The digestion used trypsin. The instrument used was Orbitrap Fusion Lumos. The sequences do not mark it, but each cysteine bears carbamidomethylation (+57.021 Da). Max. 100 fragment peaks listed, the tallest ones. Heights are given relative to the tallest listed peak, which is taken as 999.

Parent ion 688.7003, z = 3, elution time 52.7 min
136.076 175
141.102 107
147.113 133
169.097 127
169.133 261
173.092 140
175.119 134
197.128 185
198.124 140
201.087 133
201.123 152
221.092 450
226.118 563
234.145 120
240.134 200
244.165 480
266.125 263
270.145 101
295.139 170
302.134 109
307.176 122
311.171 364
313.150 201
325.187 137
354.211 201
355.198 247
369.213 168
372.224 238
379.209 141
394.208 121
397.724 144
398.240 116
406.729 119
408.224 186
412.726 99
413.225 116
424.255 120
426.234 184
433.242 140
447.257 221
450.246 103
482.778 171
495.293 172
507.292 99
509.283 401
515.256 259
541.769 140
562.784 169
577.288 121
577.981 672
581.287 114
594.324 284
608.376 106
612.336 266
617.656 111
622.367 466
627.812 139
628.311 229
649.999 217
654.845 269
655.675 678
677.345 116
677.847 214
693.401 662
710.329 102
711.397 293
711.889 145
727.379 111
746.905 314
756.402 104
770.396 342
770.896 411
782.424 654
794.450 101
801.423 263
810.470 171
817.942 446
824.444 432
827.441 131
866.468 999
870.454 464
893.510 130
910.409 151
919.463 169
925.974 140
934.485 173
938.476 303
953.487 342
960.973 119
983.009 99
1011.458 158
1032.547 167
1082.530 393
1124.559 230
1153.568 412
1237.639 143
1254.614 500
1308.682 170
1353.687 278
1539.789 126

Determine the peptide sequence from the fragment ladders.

At charge 3+, a precursor m/z of 688.7003 gives a neutral mass of 2063.079 Da.

y series, read from the C-terminus, starting from water plus a proton (19.018):
y1 147.113: +128.095 = K
y2 244.165: +97.052 = P
y3 372.224: +128.059 = Q
y4 509.283: +137.059 = H
y5 622.367: +113.084 = L/I
y6 693.401: +71.034 = A
y7 824.444: +131.043 = M
y8 953.487: +129.043 = E
y9 1082.530: +129.043 = E
y10 1153.568: +71.038 = A
y11 1254.614: +101.046 = T
y12 1353.687: +99.073 = V
y14 1539.789: +186.102 = possibly S + V
From: last y ion; to: whole peptide (MH+); difference: 524.30 = a stretch that the mass alone does not identify

b ions in order from the N-terminus, measured from a proton (1.007):
b2 197.128: +196.121 = possibly P + V
b3 325.187: +128.059 = Q
b 612.336: +287.149 = possibly M + R
b 711.397: +99.061 = V
b 810.470: +99.073 = V

Across the two ladders, b 325.187 to the complement of y 1539.789: 200.12 = possibly L/I + S, or T + V
Across the two ladders, b 612.336 to the complement of y 1539.789: 87.03 = S

The steps fix [gap 196.121]Q[gap 200.12]SVVTAEEMALHQPK, where a mass stands for residues that they leave open. L = Leu or Ile.

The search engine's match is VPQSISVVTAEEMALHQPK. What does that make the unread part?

VP accounts for the 196.121 gap (calc. 196.121).
SI accounts for the 200.12 gap (calc. 200.116).
The whole peptide comes to 2063.072 Da, against 2063.079 measured.

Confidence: high
Peak identities: {"y18+++": 655.675, "y6": 693.401, "internal PQ": 226.118, "y11": 1254.614, "y2": 244.165, "y5": 622.367, "y16++": 870.454, "y7": 824.444, "y10": 1153.568, "y14++ iso1": 770.896, "y4": 509.283, "y9": 1082.530, "y14++": 770.396, "y8": 953.487, "b7": 711.397, "b6-H2O": 594.324, "y12": 1353.687, "b6": 612.336, "internal HQ": 266.125, "a2": 169.133, "y3-NH3": 355.198, "y3": 372.224, "internal PQS": 313.150, "y3-H2O": 354.211, "b2": 197.128, "internal PQSI": 426.234, "y17++": 934.485, "b8": 810.470, "internal PQS-H2O": 295.139, "precursor++": 1032.547, "internal SI": 201.123, "internal LHQ": 379.209, "y9++": 541.769, "internal TA": 173.092, "internal PQ-CO": 198.124, "y17-NH3++": 925.974, "y11++": 627.812, "b3": 325.187, "y1": 147.113, "internal AE": 201.087, "b9-H2O": 893.510, "y14": 1539.789, "b3-H2O": 307.176, "y10++": 577.288, "b4-H2O": 394.208, "y12++": 677.345, "internal TAE": 302.134, "internal ALHQ": 450.246, "y7++": 412.726, "y18++": 983.009, "b5-H2O": 507.292}